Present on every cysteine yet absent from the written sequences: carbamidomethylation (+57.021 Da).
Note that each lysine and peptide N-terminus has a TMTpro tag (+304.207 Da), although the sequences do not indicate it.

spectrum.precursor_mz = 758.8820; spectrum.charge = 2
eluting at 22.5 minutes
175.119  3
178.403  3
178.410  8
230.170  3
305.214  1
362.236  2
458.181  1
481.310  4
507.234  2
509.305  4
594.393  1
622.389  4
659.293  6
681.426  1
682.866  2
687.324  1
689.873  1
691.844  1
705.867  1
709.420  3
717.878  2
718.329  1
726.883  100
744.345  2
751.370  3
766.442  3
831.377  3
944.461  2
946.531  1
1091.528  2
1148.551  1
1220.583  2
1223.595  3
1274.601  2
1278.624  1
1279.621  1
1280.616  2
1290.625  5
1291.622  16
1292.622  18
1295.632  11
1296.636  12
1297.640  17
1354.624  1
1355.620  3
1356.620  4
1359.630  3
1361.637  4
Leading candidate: GFLSGPM[Oxidation]GSGMR
Posterior probability: 0.85
Modifications: oxidation on M7; Cleavages seen: 7 of 11; Observed mass: 1515.749 Da; Order not shown by the fragments: P6-M7, G8-M11
Labelled peaks:
175.119  y1
305.214  intact tag
362.236  b1
481.310  a2
507.234  y5
509.305  b2
594.393  a3
622.389  b3
681.426  a4
687.324  y7-CH4SO
709.420  b4
726.883  precursor-CH4SO++
744.345  y8-CH4SO
766.442  b5
831.377  y9-CH4SO
944.461  y10-CH4SO
946.531  b7-CH4SO
1091.528  y11-CH4SO

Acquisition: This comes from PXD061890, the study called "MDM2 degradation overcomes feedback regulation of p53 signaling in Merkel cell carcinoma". Organism(s): Homo sapiens. Cleaved with trypsin. Measured on Orbitrap Fusion Lumos (HCD).